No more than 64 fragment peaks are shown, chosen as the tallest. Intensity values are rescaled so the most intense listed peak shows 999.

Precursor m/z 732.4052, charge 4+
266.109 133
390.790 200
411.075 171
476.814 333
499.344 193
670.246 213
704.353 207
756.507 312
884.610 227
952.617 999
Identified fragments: y9^2 at 476.814; y7 at 756.507; y9 at 952.617
First choice: VMAQALGIPATEC(cam)EFVGSLPVIVVGQLK
Match confidence: weak, 60%
Other candidates: none

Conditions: Sampled organism(s): Mus musculus. The sample: strain: A20; tumor type: B cell lymphoma; extract: membrane-enriched fraction. Digestion of the proteins employed trypsin. Instrument used: Q Exactive. Fragmentation used: HCD.